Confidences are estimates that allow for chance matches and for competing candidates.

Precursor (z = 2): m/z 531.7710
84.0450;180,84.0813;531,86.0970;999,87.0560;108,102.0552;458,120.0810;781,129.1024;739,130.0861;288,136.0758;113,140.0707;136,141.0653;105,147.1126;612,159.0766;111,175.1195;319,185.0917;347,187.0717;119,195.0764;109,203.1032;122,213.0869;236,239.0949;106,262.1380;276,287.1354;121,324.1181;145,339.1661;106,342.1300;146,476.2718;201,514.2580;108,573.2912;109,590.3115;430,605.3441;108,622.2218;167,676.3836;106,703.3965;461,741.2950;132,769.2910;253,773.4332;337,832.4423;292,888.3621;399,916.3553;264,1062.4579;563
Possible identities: {"ETELNTLDK": 0.99}
PTMs: none
Chemical formula: C44H75N11O19
Calculated mass: 1061.5241 Da
Intensity explained: 55%
Bond coverage: 6 of 8
Source protein: DUF4861 domain-containing protein (Fjoh_3122, A5FF84)
Protein's organism: Flavobacterium johnsoniae
Residues the ladder does not order: E1-T2, T6-L7
Peak assignments: Imm-L/I (86.0970) | y1-H2O (129.1024) | y1 (147.1126) | Imm-K-NH3 (84.0813) | y6 (703.3965) | a1 (102.0552) | y5 (590.3115) | y7 (832.4423) | y1-NH3 (130.0861) | y2 (262.1380) | b2-H2O (213.0869) | y4 (476.2718) | Imm-E-H2O (84.0450) | b3-H2O (342.1300) | a2 (203.1032) | y5-NH3 (573.2912) | Imm-N (87.0560)

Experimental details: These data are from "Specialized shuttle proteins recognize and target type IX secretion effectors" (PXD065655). The sample is from Flavobacterium johnsoniae. Experimental condition: strain: CJ1827 (streptomycin-resistant derivative of ATCC 17061); material: cell lysate; medium: Casitone Yeast Extract (CYE); extract: anti-GFP co-immunoprecipitation after DSSO cross-linking. The digesting enzyme was trypsin. MS/MS acquired on Q Exactive Plus. These are deconvoluted peaks, so an ion of higher charge, the precursor included, can appear at its 1+ m/z.